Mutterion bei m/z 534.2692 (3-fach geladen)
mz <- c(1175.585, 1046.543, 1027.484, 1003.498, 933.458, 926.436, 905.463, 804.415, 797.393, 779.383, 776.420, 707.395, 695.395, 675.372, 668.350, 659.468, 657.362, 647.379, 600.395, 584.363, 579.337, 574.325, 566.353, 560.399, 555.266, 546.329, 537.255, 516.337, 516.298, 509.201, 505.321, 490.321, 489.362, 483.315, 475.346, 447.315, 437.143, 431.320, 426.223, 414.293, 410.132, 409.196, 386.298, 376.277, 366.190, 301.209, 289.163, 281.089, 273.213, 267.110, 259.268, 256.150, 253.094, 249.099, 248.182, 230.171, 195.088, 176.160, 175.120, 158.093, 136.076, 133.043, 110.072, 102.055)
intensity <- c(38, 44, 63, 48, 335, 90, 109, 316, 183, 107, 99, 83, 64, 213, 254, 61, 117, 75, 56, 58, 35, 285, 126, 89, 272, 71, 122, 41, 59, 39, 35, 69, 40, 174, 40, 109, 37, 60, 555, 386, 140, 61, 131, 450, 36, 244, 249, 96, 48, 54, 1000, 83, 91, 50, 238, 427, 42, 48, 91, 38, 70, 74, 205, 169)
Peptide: (+229.16)-AIC(+57.02)TEELEHGGR
Probability: 99%
Mods: a TMT 6/10/11-plex tag on the N-terminus and carbamidomethylation on C3 | Molecular formula: C63[13C]4H110N19[15N]O23S | Monoisotopic mass: 1599.7878 Da | Intensity explained: 61% | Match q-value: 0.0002 | Protein match: S-adenosylmethionine:tRNA ribosyltransferase-isomerase (queA, O32054) | Precursor neutral mass: 1599.786 Da
Ions assigned: 102.055 = imm E, 110.072 = imm H, 133.043 = imm C(cam), 158.093 = y1-NH3+, 175.120 = y1+, 195.088 = int. HG, 230.171 = whole tag, 249.099 = int. EH-H2O, 267.110 = int. EH, 273.213 = a1+, 289.163 = y3+, 301.209 = b1+, 386.298 = a2+, 409.196 = y4-NH3+, 414.293 = b2+, 426.223 = y4+, 537.255 = y5-H2O+, 546.329 = a3+, 555.266 = y5+, 574.325 = b3+, 647.379 = a4+, 657.362 = b4-H2O+, 668.350 = y6+, 675.372 = b4+, 776.420 = a5+, 779.383 = y7-H2O+, 797.393 = y7+, 804.415 = b5+, 905.463 = a6+, 926.436 = y8+, 933.458 = b6+, 1027.484 = y9+, 1046.543 = b7+, 1175.585 = b8+

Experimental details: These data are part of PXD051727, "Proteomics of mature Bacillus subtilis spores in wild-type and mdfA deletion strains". Sample origin: Bacillus subtilis PY79. Experimental condition: strain: PY79; material: mature spores; extract: high pH reversed-phase peptide fraction; fraction: 1. The protease here was trypsin. MS instrument: Orbitrap Fusion.